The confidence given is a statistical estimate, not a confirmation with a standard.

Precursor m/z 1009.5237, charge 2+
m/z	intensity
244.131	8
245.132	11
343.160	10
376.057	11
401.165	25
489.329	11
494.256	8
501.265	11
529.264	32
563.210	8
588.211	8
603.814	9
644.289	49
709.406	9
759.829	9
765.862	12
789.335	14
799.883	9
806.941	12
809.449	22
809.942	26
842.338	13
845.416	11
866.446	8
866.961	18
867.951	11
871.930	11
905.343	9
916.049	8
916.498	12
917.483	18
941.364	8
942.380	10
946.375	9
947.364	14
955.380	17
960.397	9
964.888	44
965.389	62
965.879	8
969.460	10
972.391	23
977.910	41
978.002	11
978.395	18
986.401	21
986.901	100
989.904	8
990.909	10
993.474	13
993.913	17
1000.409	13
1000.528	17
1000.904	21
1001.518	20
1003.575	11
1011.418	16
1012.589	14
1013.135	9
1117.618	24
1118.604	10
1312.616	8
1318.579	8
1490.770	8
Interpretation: ADVDKN[+0.9840]GSINSTDVLLLSR (prob. 98%)
Mods: deamidation on N6
Share of listed intensity explained: 23%
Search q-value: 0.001
Order taken from the database: A1-D2, G7-I9, S11-D13, V14-L15, L16-R19
Identified fragments:
401.17 → b4
501.27 → a5
529.26 → b5
644.29 → b6
765.86 → b15++
809.45 → y15++
866.96 → y16++
916.50 → y17++
1000.53 → prec-H2O++
1003.58 → y9
1117.62 → y10
1318.58 → b13

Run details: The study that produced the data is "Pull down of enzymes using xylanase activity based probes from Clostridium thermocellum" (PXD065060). Taxon: Acetivibrio thermocellus DSM 2360. Sample details: strain: DSM 2360; material: secretome; medium: MTC medium with cellobiose. Proteolysis was carried out with trypsin. The mass spectrometer used for acquisition was timsTOF HT.